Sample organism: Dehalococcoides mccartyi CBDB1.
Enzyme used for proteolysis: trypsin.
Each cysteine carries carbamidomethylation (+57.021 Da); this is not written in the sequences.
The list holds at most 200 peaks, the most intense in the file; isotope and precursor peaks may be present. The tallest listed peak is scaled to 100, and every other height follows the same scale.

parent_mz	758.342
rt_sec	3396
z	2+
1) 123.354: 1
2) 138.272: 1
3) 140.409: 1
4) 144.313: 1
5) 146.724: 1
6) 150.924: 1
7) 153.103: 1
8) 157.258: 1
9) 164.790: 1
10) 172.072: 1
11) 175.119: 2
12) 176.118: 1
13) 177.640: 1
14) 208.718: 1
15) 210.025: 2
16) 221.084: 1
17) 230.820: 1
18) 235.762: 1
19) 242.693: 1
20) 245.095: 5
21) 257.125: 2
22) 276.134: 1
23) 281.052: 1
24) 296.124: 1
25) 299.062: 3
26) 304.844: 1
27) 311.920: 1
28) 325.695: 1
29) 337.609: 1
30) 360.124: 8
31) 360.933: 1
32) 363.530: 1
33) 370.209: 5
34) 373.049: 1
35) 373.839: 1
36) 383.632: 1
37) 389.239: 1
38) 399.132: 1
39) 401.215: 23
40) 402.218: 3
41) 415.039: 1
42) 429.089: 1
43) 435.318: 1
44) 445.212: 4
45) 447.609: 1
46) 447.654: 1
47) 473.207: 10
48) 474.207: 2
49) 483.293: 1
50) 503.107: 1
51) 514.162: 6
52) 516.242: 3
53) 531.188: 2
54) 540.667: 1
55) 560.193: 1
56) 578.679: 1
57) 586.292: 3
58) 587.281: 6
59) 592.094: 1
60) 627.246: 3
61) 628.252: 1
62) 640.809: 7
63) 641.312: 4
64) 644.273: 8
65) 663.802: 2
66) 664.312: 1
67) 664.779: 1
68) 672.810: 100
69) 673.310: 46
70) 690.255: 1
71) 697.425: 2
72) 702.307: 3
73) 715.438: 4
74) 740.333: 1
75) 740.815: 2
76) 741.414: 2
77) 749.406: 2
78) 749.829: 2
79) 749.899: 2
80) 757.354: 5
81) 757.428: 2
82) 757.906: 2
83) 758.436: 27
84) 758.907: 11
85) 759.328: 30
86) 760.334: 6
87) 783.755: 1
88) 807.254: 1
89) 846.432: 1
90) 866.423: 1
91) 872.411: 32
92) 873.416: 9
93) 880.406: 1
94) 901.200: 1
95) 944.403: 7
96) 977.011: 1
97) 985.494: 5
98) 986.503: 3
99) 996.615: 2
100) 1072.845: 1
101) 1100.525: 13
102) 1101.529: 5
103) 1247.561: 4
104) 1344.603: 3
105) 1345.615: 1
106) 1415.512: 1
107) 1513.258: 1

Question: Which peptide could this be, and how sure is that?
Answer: GNPM[Oxidation]DILGDADPER (prob. 99%)

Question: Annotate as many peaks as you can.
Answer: y12++ 672.810, y12++ iso1 673.310, y8 872.411, y3 401.215, y10 1100.525, internal-PM[Oxidation]DI 473.207, y8 iso1 873.416, internal-PM[Oxidation]D 360.124, b6 644.273, y12-CH4SO++ 640.809, y5 587.281, b5-NH3 514.162, y9 985.494, internal-PM[Oxidation] 245.095, y10 iso1 1101.529, y12-CH4SO++ iso1 641.312, y11 1247.561, y4 516.242, internal-PM[Oxidation]DIL 586.292, y6 702.307, b6-NH3 627.246, y9 iso1 986.503, y3 iso1 402.218, y12 1344.603, y12-H2O++ 663.802, y1 175.119, p-NH3++ 749.829, b5 531.188, internal-PM[Oxidation]DI iso1 474.207, b4-NH3 399.132, y12 iso1 1345.615, b6-NH3 iso1 628.252, b7-NH3 740.333, b2 172.072

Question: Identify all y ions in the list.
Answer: y1, y3, y4, y5, y6, y8, y9, y10, y11 and y12.

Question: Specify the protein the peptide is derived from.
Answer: Acetyl-CoA synthetase (cbdbA1077, A0A916KMQ7), residues 348 to 361.

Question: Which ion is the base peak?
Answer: The signal at m/z 672.810 corresponds to y12++, namely the last 12 residues (PMDILGDADPER), charge 2+.

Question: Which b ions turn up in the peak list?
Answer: b2, b5 and b6.